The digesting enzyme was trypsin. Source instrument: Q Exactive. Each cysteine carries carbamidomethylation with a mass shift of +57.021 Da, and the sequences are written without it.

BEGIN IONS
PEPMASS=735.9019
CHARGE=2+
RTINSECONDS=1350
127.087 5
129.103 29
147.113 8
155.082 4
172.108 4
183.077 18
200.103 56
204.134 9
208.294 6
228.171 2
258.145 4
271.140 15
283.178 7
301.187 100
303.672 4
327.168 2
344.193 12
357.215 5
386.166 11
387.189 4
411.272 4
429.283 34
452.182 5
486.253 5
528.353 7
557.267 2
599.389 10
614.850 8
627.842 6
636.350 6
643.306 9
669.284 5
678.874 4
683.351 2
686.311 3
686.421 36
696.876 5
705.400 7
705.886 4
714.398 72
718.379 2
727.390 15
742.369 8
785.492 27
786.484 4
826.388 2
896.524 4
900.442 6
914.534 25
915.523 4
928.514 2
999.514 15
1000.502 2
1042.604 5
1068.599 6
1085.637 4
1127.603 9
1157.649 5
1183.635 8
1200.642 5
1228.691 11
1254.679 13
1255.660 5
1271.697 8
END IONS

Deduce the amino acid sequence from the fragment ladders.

For precursor m/z 735.9019 and charge 2+: neutral mass 1469.789 Da.

y ions: C-terminus first, starting mass water plus a proton (19.018):
y1 147.113: +128.095 = K
y2 204.134: +57.021 = G
y3 301.187: +97.053 = P
y4 429.283: +128.096 = K
y5 528.353: +99.070 = V
y6 599.389: +71.036 = A
y7 686.421: +87.032 = S
y8 785.492: +99.071 = V
y9 914.534: +129.042 = E
y10 1085.637: +171.103 = K(+43.01)
y 1271.697: +186.060 = maybe W, or A + D, or E + G; order not shown
MH+ exceeds the last y ion by 199.10, corresponding to maybe A + Q; order not shown

b fragments, read from the N-terminus, starting with one proton (1.007):
b2 200.103: +199.096 = maybe A + Q; order not shown
b3 271.140: +71.037 = A
b4 386.166: +115.026 = D
b5 557.267: +171.101 = K(+43.01)
b6 686.311: +129.044 = E

Together the steps give [199.096]ADK(+43.01)EVSAVKPGK, with each open stretch written as its mass.

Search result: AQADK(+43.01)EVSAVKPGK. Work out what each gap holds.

AQ weighs 199.096, for the gap of 199.096.
The whole peptide comes to 1469.784 Da, against 1469.789 measured.

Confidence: strong
Matched peaks:
- int. PG-CO, 127.09
- y(1)-H2O+, 129.10
- y(1)+, 147.11
- int. PG, 155.08
- a(2)+, 172.11
- b(2)-NH3+, 183.08
- b(2)+, 200.10
- y(2)+, 204.13
- int. VK, 228.17
- int. VSA, 258.15
- b(3)+, 271.14
- y(3)-H2O+, 283.18
- y(3)+, 301.19
- int. VSAV, 357.22
- b(4)+, 386.17
- int. EVSA, 387.19
- y(4)-H2O+, 411.27
- y(4)+, 429.28
- y(5)+, 528.35
- b(5)+, 557.27
- y(6)+, 599.39
- y(12)-NH3++, 627.84
- y(12)++, 636.35
- b(6)-NH3+, 669.28
- b(6)+, 686.31
- y(7)+, 686.42
- precursor-NH3++, 727.39
- y(8)+, 785.49
- y(9)-H2O+, 896.52
- y(9)+, 914.53
- y(10)-NH3+, 1068.60
- y(10)+, 1085.64
- y(11)-NH3+, 1183.64
- y(12)-NH3+, 1254.68
- y(12)+, 1271.70